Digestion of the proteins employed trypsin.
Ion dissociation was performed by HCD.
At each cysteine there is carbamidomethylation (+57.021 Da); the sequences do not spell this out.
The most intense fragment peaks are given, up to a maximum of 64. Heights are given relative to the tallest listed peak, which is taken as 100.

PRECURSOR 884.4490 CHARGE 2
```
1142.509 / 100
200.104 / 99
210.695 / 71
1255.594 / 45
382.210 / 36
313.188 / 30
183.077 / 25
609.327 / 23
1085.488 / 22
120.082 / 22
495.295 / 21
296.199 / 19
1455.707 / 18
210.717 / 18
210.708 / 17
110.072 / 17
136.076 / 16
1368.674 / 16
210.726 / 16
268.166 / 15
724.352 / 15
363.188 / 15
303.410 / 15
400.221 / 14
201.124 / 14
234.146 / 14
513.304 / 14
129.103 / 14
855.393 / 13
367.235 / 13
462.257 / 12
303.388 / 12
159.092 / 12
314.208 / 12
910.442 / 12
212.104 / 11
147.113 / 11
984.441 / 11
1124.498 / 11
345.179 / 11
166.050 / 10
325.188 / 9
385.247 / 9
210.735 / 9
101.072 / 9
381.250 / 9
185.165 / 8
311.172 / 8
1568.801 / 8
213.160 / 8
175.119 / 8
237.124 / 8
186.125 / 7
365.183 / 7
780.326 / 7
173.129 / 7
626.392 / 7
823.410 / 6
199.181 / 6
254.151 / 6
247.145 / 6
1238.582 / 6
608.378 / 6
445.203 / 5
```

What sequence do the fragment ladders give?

The precursor at m/z 884.4490, charge 2+, has a neutral mass of 1766.883 Da.

y ions: C-terminus first, starting mass water plus a proton (19.018):
y1 147.113: +128.095 = K
y2 234.146: +87.033 = S
y3 363.188: +129.042 = E
y4 462.257: +99.069 = V
y5 609.327: +147.070 = F
y6 724.352: +115.025 = D
y7 855.393: +131.041 = M
y8 984.441: +129.048 = E
y9 1085.488: +101.047 = T
y10 1142.509: +57.021 = G
y11 1255.594: +113.085 = L/I
y12 1368.674: +113.080 = L/I
y13 1455.707: +87.033 = S
y14 1568.801: +113.094 = L/I
Last y -> MH+ (whole peptide): 199.09 = a gap that fits A + Q (order open)

Beginning at a proton (1.007), read the b ions from the N-terminus:
b2 200.104: +199.097 = a gap that fits A + Q (order open)
b3 313.188: +113.084 = L/I
b4 400.221: +87.033 = S
b5 513.304: +113.083 = L/I
b6 626.392: +113.088 = L/I

That gives [199.097 Da]LSLLGTEMDFVESK; these steps do not settle the rest. Mass does not tell L from I, so L stands for either.

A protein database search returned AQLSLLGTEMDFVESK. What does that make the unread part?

AQ accounts for the 199.097 gap (calc. 199.096).
Whole peptide: calculated 1766.876 Da, measured 1766.883.

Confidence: 99%
Ions assigned: 101.072 (imm Q), 120.082 (imm F), 129.103 (y(1)-H2O), 147.113 (y(1)), 173.129 (internal LS-CO), 183.077 (b(2)-NH3), 200.104 (b(2)), 201.124 (internal LS), 234.146 (y(2)), 247.145 (internal FV), 296.199 (internal LSL-H2O), 313.188 (b(3)), 314.208 (internal LSL), 345.179 (y(3)-H2O), 363.188 (y(3)), 382.210 (b(4)-H2O), 385.247 (internal LLGT), 400.221 (b(4)), 462.257 (y(4)), 495.295 (b(5)-H2O), 513.304 (b(5)), 608.378 (b(6)-H2O), 609.327 (y(5)), 626.392 (b(6)), 724.352 (y(6)), 855.393 (y(7)), 984.441 (y(8)), 1085.488 (y(9)), 1124.498 (y(10)-H2O), 1142.509 (y(10)), 1255.594 (y(11)), 1368.674 (y(12)), 1455.707 (y(13)), 1568.801 (y(14))